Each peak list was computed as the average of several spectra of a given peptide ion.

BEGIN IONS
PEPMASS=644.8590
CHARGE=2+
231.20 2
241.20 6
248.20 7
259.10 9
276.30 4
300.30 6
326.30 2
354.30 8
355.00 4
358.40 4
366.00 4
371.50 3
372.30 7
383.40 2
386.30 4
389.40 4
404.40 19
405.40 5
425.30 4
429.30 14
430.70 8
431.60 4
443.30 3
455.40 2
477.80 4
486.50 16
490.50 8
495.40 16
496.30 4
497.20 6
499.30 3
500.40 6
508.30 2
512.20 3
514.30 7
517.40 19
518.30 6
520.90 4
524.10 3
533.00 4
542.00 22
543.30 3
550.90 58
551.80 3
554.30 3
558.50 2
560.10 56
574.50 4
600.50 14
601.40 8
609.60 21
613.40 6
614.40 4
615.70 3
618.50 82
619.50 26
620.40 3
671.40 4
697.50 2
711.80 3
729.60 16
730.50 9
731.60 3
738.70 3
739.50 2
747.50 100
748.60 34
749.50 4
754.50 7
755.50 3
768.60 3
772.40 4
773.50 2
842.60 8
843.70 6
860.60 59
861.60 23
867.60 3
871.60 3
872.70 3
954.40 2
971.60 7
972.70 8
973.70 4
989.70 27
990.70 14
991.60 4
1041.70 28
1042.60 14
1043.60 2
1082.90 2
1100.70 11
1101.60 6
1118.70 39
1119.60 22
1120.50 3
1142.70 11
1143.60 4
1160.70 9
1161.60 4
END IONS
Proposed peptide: AVEELETLRTK (prob. 99%)
Molecular formula: C55H97N15O20
Calculated monoisotopic mass: 1287.7034 Da
Intensity explained: 75%
Cleavages seen: 10 of 10
Protein's organism: Schizosaccharomyces pombe
Order taken from the database: none
Fragment assignments: 747.50: y6 | 618.50: y5 | 860.60: y7 | 550.90: y9-H2O(2+) | 560.10: y9(2+) | 1118.70: y9 | 748.60: y6 M+1 | 1041.70: b9 | 989.70: y8 | 619.50: y5 M+1 | 861.60: y7 M+1 | 1119.60: y9 M+1 | 609.60: y10(2+) | 404.40: y3 | 517.40: y4 | 729.60: y6-H2O | 495.40: y8(2+) | 486.50: y8-H2O(2+) | 1042.60: b9 M+1 | 600.50: y5-H2O or y10-H2O(2+) | 990.70: y8 M+1 | 429.30: b4 | 1142.70: b10 | 1100.70: y9-H2O | 842.60: y7-H2O | 971.60: y8-H2O | 248.20: y2 | 754.50: b7-H2O | 518.30: y4 M+1 | 300.30: b3 | 500.40: y4-NH3 | 405.40: y3 M+1 | 671.40: b6 | 1143.60: b10 M+1 | 386.30: y3-H2O | 772.40: b7 | 755.50: b7-H2O M+1 | 867.60: b8-H2O | 231.20: y2-NH3 | 773.50: b7 M+1

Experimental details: Organism(s): Schizosaccharomyces pombe. Fragmentation technique: CID. Low-resolution MS/MS; allow 0.5 m/z on fragment masses.